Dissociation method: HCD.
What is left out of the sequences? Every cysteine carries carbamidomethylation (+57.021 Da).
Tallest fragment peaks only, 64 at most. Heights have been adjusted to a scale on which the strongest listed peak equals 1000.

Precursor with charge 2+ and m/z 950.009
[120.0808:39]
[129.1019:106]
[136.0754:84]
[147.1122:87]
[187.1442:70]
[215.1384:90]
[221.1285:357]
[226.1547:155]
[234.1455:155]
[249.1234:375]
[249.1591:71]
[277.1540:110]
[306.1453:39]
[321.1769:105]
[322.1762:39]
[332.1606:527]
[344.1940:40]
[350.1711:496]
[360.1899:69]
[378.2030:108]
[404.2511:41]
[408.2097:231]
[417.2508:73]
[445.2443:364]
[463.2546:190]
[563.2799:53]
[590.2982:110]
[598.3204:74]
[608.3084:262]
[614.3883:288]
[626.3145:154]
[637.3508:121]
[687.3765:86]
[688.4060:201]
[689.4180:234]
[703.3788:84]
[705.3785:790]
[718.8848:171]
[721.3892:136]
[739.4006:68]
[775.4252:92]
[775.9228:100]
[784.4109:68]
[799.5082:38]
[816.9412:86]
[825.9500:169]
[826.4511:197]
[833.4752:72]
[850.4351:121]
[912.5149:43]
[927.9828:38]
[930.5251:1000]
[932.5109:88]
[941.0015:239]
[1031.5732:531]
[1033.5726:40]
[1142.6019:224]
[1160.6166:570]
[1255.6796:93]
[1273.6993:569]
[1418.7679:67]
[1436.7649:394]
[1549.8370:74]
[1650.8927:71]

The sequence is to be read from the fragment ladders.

Converting the precursor at m/z 950.009 (2+) to neutral mass gives 1898.003 Da.

In the y series, reading runs from the C-terminus and begins at water plus a proton (19.018):
y1 147.1122: +128.0944 = K
y2 234.1455: +87.0333 = S
y3 321.1769: +87.0314 = S
y4 408.2097: +87.0328 = S
y? 705.3785: +297.1688 = a stretch of undetermined residues
y? 833.4752: +128.0967 = K
y? 930.5251: +97.0499 = P
y? 1031.5732: +101.0481 = T
y? 1160.6166: +129.0434 = E
y? 1273.6993: +113.0827 = L/I
y? 1436.7649: +163.0656 = Y
y? 1549.8370: +113.0721 = L/I
y? 1650.8927: +101.0557 = T
Subtracting the last y ion from MH+: 248.12 = a gap consistent with F + T

The b-ion series, read from the N-terminus, with a start of 1.007 (one proton):
b2 249.1234: +248.1161 = a gap consistent with F + T
b3 350.1711: +101.0477 = T
b4 463.2546: +113.0835 = L/I
b5 626.3145: +163.0599 = Y
b6 739.4006: +113.0861 = L/I

That gives (248.1161 Da)TLYLETPK(297.1688 Da)SSSK; these steps do not settle the rest. Mass does not tell L from I, so L stands for either.

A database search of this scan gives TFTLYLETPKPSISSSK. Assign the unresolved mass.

248.1161 Da is TF, whose residues add up to 248.116.
297.1688 Da is PSI, whose residues add up to 297.169.
The whole peptide comes to 1898.004 Da, against 1898.003 measured.

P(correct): 99%
Labelled peaks:
- 120.0808: F immonium
- 129.1019: y1-H2O
- 136.0754: Y immonium
- 147.1122: y1
- 187.1442: TL-CO internal
- 215.1384: TL internal
- 221.1285: a2
- 226.1547: PK internal
- 234.1455: y2
- 249.1234: b2
- 249.1591: LY-CO internal
- 277.1540: LY internal
- 321.1769: y3
- 322.1762: a3
- 332.1606: b3-H2O
- 350.1711: b3
- 360.1899: TLY-H2O internal
- 378.2030: TLY internal
- 408.2097: y4
- 445.2443: b4-H2O
- 463.2546: b4
- 598.3204: a5
- 608.3084: b5-H2O
- 626.3145: b5
- 637.3508: y12++
- 705.3785: y7
- 718.8848: y13++
- 721.3892: b6-H2O
- 739.4006: b6
- 775.4252: y14++
- 775.9228: y14++ isotope
- 816.9412: y15-H2O++
- 825.9500: y15++
- 826.4511: y15++ isotope
- 833.4752: y8
- 850.4351: b7-H2O
- 912.5149: y9-H2O
- 930.5251: y9
- 941.0015: precursor-H2O++
- 1031.5732: y10
- 1142.6019: y11-H2O
- 1160.6166: y11
- 1255.6796: y12-H2O
- 1273.6993: y12
- 1436.7649: y13
- 1549.8370: y14
- 1650.8927: y15